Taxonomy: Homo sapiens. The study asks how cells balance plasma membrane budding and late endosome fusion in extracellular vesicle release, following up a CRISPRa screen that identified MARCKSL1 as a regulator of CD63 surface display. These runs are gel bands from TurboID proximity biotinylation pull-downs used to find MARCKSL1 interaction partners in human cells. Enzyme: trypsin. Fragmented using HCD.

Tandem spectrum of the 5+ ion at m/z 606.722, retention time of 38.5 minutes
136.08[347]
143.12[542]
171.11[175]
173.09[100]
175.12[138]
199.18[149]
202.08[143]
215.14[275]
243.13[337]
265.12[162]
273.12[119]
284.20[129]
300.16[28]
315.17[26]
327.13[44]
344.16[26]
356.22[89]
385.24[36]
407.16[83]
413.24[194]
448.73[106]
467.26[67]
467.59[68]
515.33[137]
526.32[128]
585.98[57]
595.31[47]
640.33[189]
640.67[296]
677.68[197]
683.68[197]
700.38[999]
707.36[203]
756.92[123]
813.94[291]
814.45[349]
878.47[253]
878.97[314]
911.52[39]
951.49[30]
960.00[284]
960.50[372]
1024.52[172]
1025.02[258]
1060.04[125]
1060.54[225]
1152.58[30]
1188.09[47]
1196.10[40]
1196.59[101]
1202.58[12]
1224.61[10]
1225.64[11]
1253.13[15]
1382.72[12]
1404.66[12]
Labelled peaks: y1 175.12; y4 515.33; y7++ 448.73; y11++ 700.38; y11+++ 467.26; y12++ 756.92; y13++ 813.94; y14++ 878.47; y14+++ 585.98; y15++ 960.00; y15+++ 640.33; y16++ 1024.52; y17++ 1060.04; y19++ 1152.58; y20++ 1196.10; b2 171.11; b3 284.20; b4 413.24; b5 526.32; b9 911.52; y11-NH3 1382.72; y15-NH3++ 951.49; a2 143.12; a4 385.24; internal SN 202.08; internal IE-CO 215.14; internal IE 243.13; internal SNA 273.12; internal ISN 315.17; internal SNAA 344.16; internal LIE 356.22; internal YEN 407.16; Imm-Y 136.08; y11+++ 13C 467.59; y15+++ 13C 640.67; y13++ 13C 814.45; y14++ 13C 878.97; y15++ 13C 960.50; y16++ 13C 1025.02; y17++ 13C 1060.54; y20++ 13C 1196.59
Candidate sequences: {"GLIEIISNAAEYENIPIRHHEDNLLR": "99%"}
Modified residues: none | Theoretical neutral mass: 3028.5730 Da | Intensity explained: 86% | Bond coverage: 16 of 25 | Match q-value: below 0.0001 | Source protein: U5 small nuclear ribonucleoprotein 200 kDa helicase (SNRNP200, O75643) | Taxon: Homo sapiens | Residues whose order the peaks leave open: G1-L2, N8-A9, P16-H19, H20-D22, N23-L25